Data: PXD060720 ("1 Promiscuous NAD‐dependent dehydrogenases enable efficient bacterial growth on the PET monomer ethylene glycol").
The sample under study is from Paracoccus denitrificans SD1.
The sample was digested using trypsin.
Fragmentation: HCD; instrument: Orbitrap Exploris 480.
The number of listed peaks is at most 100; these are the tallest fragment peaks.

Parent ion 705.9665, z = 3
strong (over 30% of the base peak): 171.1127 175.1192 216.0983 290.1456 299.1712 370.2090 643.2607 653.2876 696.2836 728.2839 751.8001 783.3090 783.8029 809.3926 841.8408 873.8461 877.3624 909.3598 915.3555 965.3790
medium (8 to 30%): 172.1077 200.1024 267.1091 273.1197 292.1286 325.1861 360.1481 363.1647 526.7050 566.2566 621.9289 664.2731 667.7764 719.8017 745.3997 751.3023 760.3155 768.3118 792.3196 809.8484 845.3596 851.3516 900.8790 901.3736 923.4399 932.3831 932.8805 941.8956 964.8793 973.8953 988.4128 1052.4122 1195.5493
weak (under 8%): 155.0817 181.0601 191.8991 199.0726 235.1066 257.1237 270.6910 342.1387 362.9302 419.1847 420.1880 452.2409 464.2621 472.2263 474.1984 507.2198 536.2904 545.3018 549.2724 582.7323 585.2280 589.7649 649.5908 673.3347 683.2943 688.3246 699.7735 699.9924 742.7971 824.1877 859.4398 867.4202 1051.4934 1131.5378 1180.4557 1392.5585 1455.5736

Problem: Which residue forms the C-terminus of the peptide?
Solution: That is arginine (R).

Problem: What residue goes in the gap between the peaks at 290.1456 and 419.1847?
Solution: Observed difference: 129.0391. Matching residue: glutamate (E). Residue mass: 129.0426.

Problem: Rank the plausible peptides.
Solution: GIQAYQGAM(ox)QHM(ox)DSFEDR
Certainty: 99%

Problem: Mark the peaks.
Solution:
171.1127  b2
172.1077  internal-QA-CO
175.1192  y1
200.1024  internal-QA
235.1066  internal-AY
257.1237  internal-QGA
273.1197  y2-NH3
290.1456  y2
292.1286  internal-YQ
299.1712  b3
363.1647  internal-QAY
370.2090  b4
419.1847  y3
420.1880  internal-AYQG
526.7050  y8^2+
566.2566  y4
653.2876  y5
667.7764  y11-CH4SO^2+
696.2836  y12-CH4SO^2+
699.7735  y11^2+
728.2839  y12^2+
760.3155  y13-CH4SO^2+
768.3118  y6
783.3090  y13-H2O^2+
783.8029  y13-NH3^2+
792.3196  y13^2+
841.8408  y14-CH4SO^2+
851.3516  y7-CH4SO
873.8461  y14^2+
877.3624  y15-CH4SO^2+
909.3598  y15^2+
915.3555  y7
964.8793  y16-NH3^2+
965.3790  y16-NH3^2+ isotope
988.4128  y8-CH4SO
1052.4122  y8
1180.4557  y9
1455.5736  y12

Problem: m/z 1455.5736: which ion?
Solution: At m/z 1455.5736 the ion is y12, which denotes the last 12 residues (GAMQHMDSFEDR), charge 1+.

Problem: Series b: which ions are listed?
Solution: b2, b3 and b4.